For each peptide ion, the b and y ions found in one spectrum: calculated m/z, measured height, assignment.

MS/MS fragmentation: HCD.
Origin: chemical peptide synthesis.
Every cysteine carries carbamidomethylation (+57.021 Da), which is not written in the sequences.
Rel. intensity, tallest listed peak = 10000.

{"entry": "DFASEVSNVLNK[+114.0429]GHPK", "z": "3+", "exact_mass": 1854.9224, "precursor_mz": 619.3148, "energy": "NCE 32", "peaks": [
  {"m_z": 147.1128, "height": 2700, "ann": "y1"},
  {"m_z": 244.1656, "height": 6001, "ann": "y2"},
  {"m_z": 263.1026, "height": 10000, "ann": "b2"},
  {"m_z": 334.1397, "height": 2700, "ann": "b3"},
  {"m_z": 438.2459, "height": 1899, "ann": "y4"},
  {"m_z": 454.2591, "height": 800, "ann": "y7(2+)"},
  {"m_z": 560.8147, "height": 1801, "ann": "y9(2+)"},
  {"m_z": 604.3307, "height": 2700, "ann": "y10(2+)"},
  {"m_z": 653.8649, "height": 3201, "ann": "y11(2+)"},
  {"m_z": 680.3839, "height": 2300, "ann": "y5"},
  {"m_z": 718.3862, "height": 1899, "ann": "y12(2+)"},
  {"m_z": 761.9023, "height": 5400, "ann": "y13(2+)"},
  {"m_z": 794.4268, "height": 5498, "ann": "y6"},
  {"m_z": 797.4208, "height": 7300, "ann": "y14(2+)"},
  {"m_z": 870.9550, "height": 1400, "ann": "y15(2+)"},
  {"m_z": 907.5108, "height": 7798, "ann": "y7"},
  {"m_z": 1006.5792, "height": 2200, "ann": "y8"},
  {"m_z": 1120.6222, "height": 1500, "ann": "y9"},
  {"m_z": 1207.6542, "height": 6001, "ann": "y10"}
]}

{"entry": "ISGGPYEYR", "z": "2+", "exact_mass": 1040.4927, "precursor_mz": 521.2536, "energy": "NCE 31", "peaks": [
  {"m_z": 175.1190, "height": 1600, "ann": "y1"},
  {"m_z": 201.1234, "height": 2400, "ann": "b2"},
  {"m_z": 258.1448, "height": 1400, "ann": "b3"},
  {"m_z": 315.1663, "height": 200, "ann": "b4"},
  {"m_z": 338.1823, "height": 1300, "ann": "y2"},
  {"m_z": 364.1741, "height": 2000, "ann": "y5(2+)"},
  {"m_z": 392.6848, "height": 700, "ann": "y6(2+)"},
  {"m_z": 464.7116, "height": 300, "ann": "y8(2+)"},
  {"m_z": 467.2249, "height": 400, "ann": "y3"},
  {"m_z": 630.2882, "height": 500, "ann": "y4"},
  {"m_z": 727.3409, "height": 1899, "ann": "y5"},
  {"m_z": 841.3839, "height": 7598, "ann": "y7"},
  {"m_z": 928.4159, "height": 10000, "ann": "y8"}
]}

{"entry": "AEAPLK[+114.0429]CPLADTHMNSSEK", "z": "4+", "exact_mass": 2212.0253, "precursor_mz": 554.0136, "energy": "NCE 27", "peaks": [
  {"m_z": 147.1128, "height": 700, "ann": "y1"},
  {"m_z": 201.0870, "height": 5400, "ann": "b2"},
  {"m_z": 272.1241, "height": 1600, "ann": "b3"},
  {"m_z": 276.1554, "height": 200, "ann": "y2"},
  {"m_z": 362.7030, "height": 200, "ann": "b6(2+)"},
  {"m_z": 369.1768, "height": 200, "ann": "b4"},
  {"m_z": 416.6845, "height": 700, "ann": "y7(2+)"},
  {"m_z": 443.8750, "height": 1200, "ann": "y12(3+)"},
  {"m_z": 450.2195, "height": 200, "ann": "y4"},
  {"m_z": 467.2084, "height": 2100, "ann": "y8(2+)"},
  {"m_z": 482.2609, "height": 400, "ann": "b5"},
  {"m_z": 497.2185, "height": 300, "ann": "y13(3+)"},
  {"m_z": 524.7219, "height": 500, "ann": "y9(2+)"},
  {"m_z": 560.2404, "height": 2100, "ann": "y10(2+)"},
  {"m_z": 564.2624, "height": 400, "ann": "y5"},
  {"m_z": 577.9312, "height": 500, "ann": "y14(3+)"},
  {"m_z": 615.6259, "height": 500, "ann": "y15(3+)"},
  {"m_z": 616.7824, "height": 1200, "ann": "y11(2+)"},
  {"m_z": 647.9767, "height": 10000, "ann": "y16(3+)"},
  {"m_z": 665.3088, "height": 6201, "ann": "y12(2+)"},
  {"m_z": 671.6558, "height": 6499, "ann": "y17(3+)"},
  {"m_z": 695.3029, "height": 900, "ann": "y6"},
  {"m_z": 724.3988, "height": 400, "ann": "b6"},
  {"m_z": 745.3242, "height": 2000, "ann": "y13(2+)"},
  {"m_z": 832.3618, "height": 500, "ann": "y7"},
  {"m_z": 866.3931, "height": 1000, "ann": "y14(2+)"},
  {"m_z": 884.4294, "height": 300, "ann": "b7"},
  {"m_z": 922.9351, "height": 400, "ann": "y15(2+)"},
  {"m_z": 933.4095, "height": 400, "ann": "y8"},
  {"m_z": 1048.4364, "height": 500, "ann": "y9"},
  {"m_z": 1119.4735, "height": 700, "ann": "y10"},
  {"m_z": 1232.5576, "height": 200, "ann": "y11"},
  {"m_z": 1329.6104, "height": 200, "ann": "y12"}
]}

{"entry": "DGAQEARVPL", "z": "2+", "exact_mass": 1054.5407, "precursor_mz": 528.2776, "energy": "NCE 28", "peaks": [
  {"m_z": 132.1019, "height": 200, "ann": "y1"},
  {"m_z": 173.0557, "height": 1600, "ann": "b2"},
  {"m_z": 229.1547, "height": 10000, "ann": "y2"},
  {"m_z": 244.0928, "height": 1200, "ann": "b3"},
  {"m_z": 328.2231, "height": 600, "ann": "y3"},
  {"m_z": 364.6697, "height": 1100, "ann": "b7(2+)"},
  {"m_z": 372.1514, "height": 800, "ann": "b4"},
  {"m_z": 406.7349, "height": 900, "ann": "y7(2+)"},
  {"m_z": 414.2039, "height": 600, "ann": "b8(2+)"},
  {"m_z": 442.2534, "height": 300, "ann": "y8(2+)"},
  {"m_z": 462.7303, "height": 600, "ann": "b9(2+)"},
  {"m_z": 484.3242, "height": 1100, "ann": "y4"},
  {"m_z": 501.1940, "height": 400, "ann": "b5"},
  {"m_z": 555.3613, "height": 3501, "ann": "y5"},
  {"m_z": 572.2311, "height": 100, "ann": "b6"},
  {"m_z": 684.4039, "height": 4900, "ann": "y6"},
  {"m_z": 728.3322, "height": 1300, "ann": "b7"},
  {"m_z": 812.4625, "height": 2000, "ann": "y7"},
  {"m_z": 827.4006, "height": 4299, "ann": "b8"},
  {"m_z": 883.4996, "height": 300, "ann": "y8"},
  {"m_z": 940.5211, "height": 300, "ann": "y9"}
]}

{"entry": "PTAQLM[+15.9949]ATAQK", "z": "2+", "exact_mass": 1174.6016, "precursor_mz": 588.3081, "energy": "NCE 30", "peaks": [
  {"m_z": 147.1128, "height": 3799, "ann": "y1"},
  {"m_z": 199.1077, "height": 6802, "ann": "b2"},
  {"m_z": 270.1448, "height": 2200, "ann": "b3"},
  {"m_z": 275.1714, "height": 1500, "ann": "y2"},
  {"m_z": 346.2085, "height": 2500, "ann": "y3"},
  {"m_z": 398.2034, "height": 3999, "ann": "b4"},
  {"m_z": 447.2562, "height": 2000, "ann": "y4"},
  {"m_z": 453.7393, "height": 200, "ann": "y8(2+)"},
  {"m_z": 489.2579, "height": 700, "ann": "y9(2+)"},
  {"m_z": 511.2875, "height": 1500, "ann": "b5"},
  {"m_z": 518.2933, "height": 3201, "ann": "y5"},
  {"m_z": 539.7817, "height": 900, "ann": "y10(2+)"},
  {"m_z": 658.3229, "height": 900, "ann": "b6"},
  {"m_z": 665.3287, "height": 4700, "ann": "y6"},
  {"m_z": 729.3600, "height": 800, "ann": "b7"},
  {"m_z": 778.4128, "height": 5698, "ann": "y7"},
  {"m_z": 830.4077, "height": 900, "ann": "b8"},
  {"m_z": 901.4448, "height": 800, "ann": "b9"},
  {"m_z": 906.4713, "height": 3401, "ann": "y8"},
  {"m_z": 977.5084, "height": 10000, "ann": "y9"},
  {"m_z": 1029.5034, "height": 1100, "ann": "b10"},
  {"m_z": 1078.5562, "height": 6099, "ann": "y10"}
]}

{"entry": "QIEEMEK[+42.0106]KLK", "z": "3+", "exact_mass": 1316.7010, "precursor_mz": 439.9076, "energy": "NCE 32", "peaks": [
  {"m_z": 147.1128, "height": 10000, "ann": "y1"},
  {"m_z": 242.1499, "height": 400, "ann": "b2"},
  {"m_z": 260.1969, "height": 4900, "ann": "y2"},
  {"m_z": 279.7023, "height": 3601, "ann": "y4(2+)"},
  {"m_z": 388.2918, "height": 4600, "ann": "y3"},
  {"m_z": 409.7439, "height": 6899, "ann": "y6(2+)"},
  {"m_z": 474.2652, "height": 3301, "ann": "y7(2+)"},
  {"m_z": 538.7864, "height": 4199, "ann": "y8(2+)"},
  {"m_z": 558.3973, "height": 9702, "ann": "y4"},
  {"m_z": 586.3050, "height": 600, "ann": "b9(2+)"},
  {"m_z": 687.4399, "height": 9399, "ann": "y5"},
  {"m_z": 818.4804, "height": 5200, "ann": "y6"},
  {"m_z": 947.5230, "height": 700, "ann": "y7"},
  {"m_z": 1076.5657, "height": 700, "ann": "y8"}
]}

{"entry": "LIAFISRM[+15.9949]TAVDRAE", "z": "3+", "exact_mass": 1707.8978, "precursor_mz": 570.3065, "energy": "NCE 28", "peaks": [
  {"m_z": 227.1754, "height": 1700, "ann": "b2"},
  {"m_z": 298.2125, "height": 500, "ann": "b3"},
  {"m_z": 375.1987, "height": 200, "ann": "y3"},
  {"m_z": 445.2809, "height": 100, "ann": "b4"},
  {"m_z": 576.2773, "height": 800, "ann": "y10(2+)"},
  {"m_z": 589.2940, "height": 300, "ann": "y5"},
  {"m_z": 632.8193, "height": 1200, "ann": "y11(2+)"},
  {"m_z": 660.3311, "height": 100, "ann": "y6"},
  {"m_z": 706.3536, "height": 2000, "ann": "y12(2+)"},
  {"m_z": 741.8721, "height": 10000, "ann": "y13(2+)"},
  {"m_z": 798.4141, "height": 600, "ann": "y14(2+)"}
]}

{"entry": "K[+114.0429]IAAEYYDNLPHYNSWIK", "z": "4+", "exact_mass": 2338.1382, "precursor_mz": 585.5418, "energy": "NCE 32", "peaks": [
  {"m_z": 147.1128, "height": 2000, "ann": "y1"},
  {"m_z": 260.1969, "height": 1100, "ann": "y2"},
  {"m_z": 314.1767, "height": 500, "ann": "b5(2+)"},
  {"m_z": 356.2292, "height": 1200, "ann": "b2"},
  {"m_z": 427.2664, "height": 2300, "ann": "b3"},
  {"m_z": 474.2403, "height": 1899, "ann": "y7(2+)"},
  {"m_z": 498.3035, "height": 2300, "ann": "b4"},
  {"m_z": 517.2526, "height": 400, "ann": "y12(3+)"},
  {"m_z": 522.7667, "height": 5698, "ann": "y8(2+)"},
  {"m_z": 533.3082, "height": 600, "ann": "y4"},
  {"m_z": 579.3087, "height": 1000, "ann": "y9(2+)"},
  {"m_z": 627.3461, "height": 7100, "ann": "b5"},
  {"m_z": 636.3302, "height": 1899, "ann": "y10(2+)"},
  {"m_z": 647.3511, "height": 900, "ann": "y5"},
  {"m_z": 693.8437, "height": 5601, "ann": "y11(2+)"},
  {"m_z": 775.3754, "height": 4399, "ann": "y12(2+)"},
  {"m_z": 790.4094, "height": 3501, "ann": "b6"},
  {"m_z": 810.4145, "height": 2200, "ann": "y6"},
  {"m_z": 856.9070, "height": 1200, "ann": "y13(2+)"},
  {"m_z": 947.4734, "height": 1300, "ann": "y7"},
  {"m_z": 1044.5261, "height": 10000, "ann": "y8"},
  {"m_z": 1386.6801, "height": 400, "ann": "y11"}
]}

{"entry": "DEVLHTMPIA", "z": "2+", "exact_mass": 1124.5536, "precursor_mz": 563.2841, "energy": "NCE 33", "peaks": [
  {"m_z": 203.1390, "height": 1200, "ann": "y2"},
  {"m_z": 245.0768, "height": 4399, "ann": "b2"},
  {"m_z": 300.1918, "height": 3999, "ann": "y3"},
  {"m_z": 344.1452, "height": 1300, "ann": "b3"},
  {"m_z": 348.1716, "height": 1600, "ann": "b6(2+)"},
  {"m_z": 413.6918, "height": 800, "ann": "b7(2+)"},
  {"m_z": 431.2323, "height": 300, "ann": "y4"},
  {"m_z": 457.2293, "height": 300, "ann": "b4"},
  {"m_z": 462.2182, "height": 1300, "ann": "b8(2+)"},
  {"m_z": 594.2882, "height": 1801, "ann": "b5"},
  {"m_z": 669.3389, "height": 200, "ann": "y6"},
  {"m_z": 695.3359, "height": 6099, "ann": "b6"},
  {"m_z": 826.3763, "height": 10000, "ann": "b7"},
  {"m_z": 881.4913, "height": 300, "ann": "y8"},
  {"m_z": 923.4291, "height": 600, "ann": "b8"},
  {"m_z": 1036.5132, "height": 400, "ann": "b9"}
]}

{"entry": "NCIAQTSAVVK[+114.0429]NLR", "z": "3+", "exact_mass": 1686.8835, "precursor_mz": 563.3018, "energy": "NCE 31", "peaks": [
  {"m_z": 175.1190, "height": 1801, "ann": "y1"},
  {"m_z": 275.0808, "height": 7900, "ann": "b2"},
  {"m_z": 288.2030, "height": 800, "ann": "y2"},
  {"m_z": 322.6956, "height": 700, "ann": "y4(2+)"},
  {"m_z": 372.2298, "height": 3401, "ann": "y5(2+)"},
  {"m_z": 388.1649, "height": 3201, "ann": "b3"},
  {"m_z": 402.2459, "height": 3999, "ann": "y3"},
  {"m_z": 421.7640, "height": 2000, "ann": "y6(2+)"},
  {"m_z": 457.2825, "height": 900, "ann": "y7(2+)"},
  {"m_z": 459.2020, "height": 1500, "ann": "b4"},
  {"m_z": 500.7986, "height": 500, "ann": "y8(2+)"},
  {"m_z": 551.3224, "height": 1899, "ann": "y9(2+)"},
  {"m_z": 615.3517, "height": 1000, "ann": "y10(2+)"},
  {"m_z": 644.3839, "height": 8999, "ann": "y4"},
  {"m_z": 650.8702, "height": 3101, "ann": "y11(2+)"},
  {"m_z": 707.4122, "height": 1200, "ann": "y12(2+)"},
  {"m_z": 743.4523, "height": 10000, "ann": "y5"},
  {"m_z": 775.3403, "height": 300, "ann": "b7"},
  {"m_z": 787.4276, "height": 400, "ann": "y13(2+)"},
  {"m_z": 842.5207, "height": 5200, "ann": "y6"},
  {"m_z": 846.3774, "height": 400, "ann": "b8"},
  {"m_z": 913.5578, "height": 3501, "ann": "y7"},
  {"m_z": 945.4459, "height": 300, "ann": "b9"},
  {"m_z": 1000.5898, "height": 3401, "ann": "y8"},
  {"m_z": 1101.6375, "height": 3401, "ann": "y9"},
  {"m_z": 1229.6960, "height": 300, "ann": "y10"},
  {"m_z": 1300.7332, "height": 200, "ann": "y11"}
]}

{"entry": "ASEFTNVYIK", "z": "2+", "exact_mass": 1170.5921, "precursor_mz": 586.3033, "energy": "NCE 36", "peaks": [
  {"m_z": 147.1128, "height": 7598, "ann": "y1"},
  {"m_z": 159.0764, "height": 6099, "ann": "b2"},
  {"m_z": 260.1969, "height": 5298, "ann": "y2"},
  {"m_z": 288.1190, "height": 1500, "ann": "b3"},
  {"m_z": 369.2133, "height": 200, "ann": "y6(2+)"},
  {"m_z": 423.2602, "height": 10000, "ann": "y3"},
  {"m_z": 442.7475, "height": 300, "ann": "y7(2+)"},
  {"m_z": 522.3286, "height": 3501, "ann": "y4"},
  {"m_z": 636.3715, "height": 4500, "ann": "y5"},
  {"m_z": 737.4192, "height": 9902, "ann": "y6"},
  {"m_z": 884.4876, "height": 8701, "ann": "y7"},
  {"m_z": 1013.5302, "height": 2200, "ann": "y8"},
  {"m_z": 1100.5623, "height": 700, "ann": "y9"}
]}

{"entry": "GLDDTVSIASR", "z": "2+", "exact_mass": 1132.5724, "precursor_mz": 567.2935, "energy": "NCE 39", "peaks": [
  {"m_z": 171.1128, "height": 4399, "ann": "b2"},
  {"m_z": 175.1190, "height": 2500, "ann": "y1"},
  {"m_z": 262.1510, "height": 1200, "ann": "y2"},
  {"m_z": 286.1397, "height": 1500, "ann": "b3"},
  {"m_z": 333.1881, "height": 2600, "ann": "y3"},
  {"m_z": 401.1667, "height": 200, "ann": "b4"},
  {"m_z": 446.2722, "height": 1700, "ann": "y4"},
  {"m_z": 502.2144, "height": 500, "ann": "b5"},
  {"m_z": 533.3042, "height": 10000, "ann": "y5"},
  {"m_z": 632.3726, "height": 5400, "ann": "y6"},
  {"m_z": 733.4203, "height": 5400, "ann": "y7"},
  {"m_z": 848.4472, "height": 3601, "ann": "y8"},
  {"m_z": 963.4742, "height": 6001, "ann": "y9"}
]}

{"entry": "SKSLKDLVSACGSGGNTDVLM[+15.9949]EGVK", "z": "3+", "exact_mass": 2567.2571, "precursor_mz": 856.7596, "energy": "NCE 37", "peaks": [
  {"m_z": 147.1128, "height": 6899, "ann": "y1"},
  {"m_z": 216.1343, "height": 8501, "ann": "b2"},
  {"m_z": 246.1812, "height": 1899, "ann": "y2"},
  {"m_z": 303.1663, "height": 3000, "ann": "b3"},
  {"m_z": 303.2027, "height": 8398, "ann": "y3"},
  {"m_z": 416.2504, "height": 3501, "ann": "b4"},
  {"m_z": 432.2453, "height": 7300, "ann": "y4"},
  {"m_z": 544.3453, "height": 3301, "ann": "b5"},
  {"m_z": 561.2790, "height": 800, "ann": "y10(2+)"},
  {"m_z": 579.2807, "height": 10000, "ann": "y5"},
  {"m_z": 659.3723, "height": 2200, "ann": "b6"},
  {"m_z": 690.3272, "height": 800, "ann": "y14(2+)"},
  {"m_z": 692.3647, "height": 9199, "ann": "y6"},
  {"m_z": 724.3641, "height": 900, "ann": "b15(2+)"},
  {"m_z": 772.4564, "height": 4099, "ann": "b7"},
  {"m_z": 791.4332, "height": 5698, "ann": "y7"},
  {"m_z": 871.5247, "height": 5898, "ann": "b8"},
  {"m_z": 889.4229, "height": 1200, "ann": "b18(2+)"},
  {"m_z": 906.4601, "height": 5698, "ann": "y8"},
  {"m_z": 958.5568, "height": 1899, "ann": "b9"},
  {"m_z": 1007.5078, "height": 3999, "ann": "y9"},
  {"m_z": 1029.5939, "height": 4399, "ann": "b10"},
  {"m_z": 1121.5507, "height": 1899, "ann": "y10"},
  {"m_z": 1178.5721, "height": 2400, "ann": "y11"},
  {"m_z": 1189.6245, "height": 1500, "ann": "b11"},
  {"m_z": 1235.5936, "height": 3601, "ann": "y12"},
  {"m_z": 1322.6256, "height": 800, "ann": "y13"},
  {"m_z": 1379.6471, "height": 1899, "ann": "y14"}
]}

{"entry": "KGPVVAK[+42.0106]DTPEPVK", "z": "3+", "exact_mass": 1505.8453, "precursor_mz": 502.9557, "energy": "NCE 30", "peaks": [
  {"m_z": 147.1128, "height": 3401, "ann": "y1"},
  {"m_z": 186.1237, "height": 200, "ann": "b2"},
  {"m_z": 246.1812, "height": 400, "ann": "y2"},
  {"m_z": 285.1683, "height": 4700, "ann": "y5(2+)"},
  {"m_z": 335.6921, "height": 1200, "ann": "y6(2+)"},
  {"m_z": 343.2340, "height": 9800, "ann": "y3"},
  {"m_z": 361.7316, "height": 900, "ann": "b7(2+)"},
  {"m_z": 382.2449, "height": 4199, "ann": "b4"},
  {"m_z": 419.2451, "height": 700, "ann": "b8(2+)"},
  {"m_z": 469.7689, "height": 4099, "ann": "b9(2+)"},
  {"m_z": 472.2766, "height": 1000, "ann": "y4"},
  {"m_z": 478.2584, "height": 1300, "ann": "y8(2+)"},
  {"m_z": 481.3133, "height": 6699, "ann": "b5"},
  {"m_z": 513.7769, "height": 900, "ann": "y9(2+)"},
  {"m_z": 552.3504, "height": 4500, "ann": "b6"},
  {"m_z": 670.3770, "height": 5000, "ann": "y6"},
  {"m_z": 680.8772, "height": 200, "ann": "b13(2+)"},
  {"m_z": 722.4559, "height": 3301, "ann": "b7"},
  {"m_z": 785.4039, "height": 10000, "ann": "y7"},
  {"m_z": 837.4829, "height": 3101, "ann": "b8"},
  {"m_z": 938.5306, "height": 2400, "ann": "b9"},
  {"m_z": 955.5095, "height": 1300, "ann": "y8"},
  {"m_z": 1026.5466, "height": 800, "ann": "y9"},
  {"m_z": 1125.6150, "height": 200, "ann": "y10"},
  {"m_z": 1164.6259, "height": 400, "ann": "b11"}
]}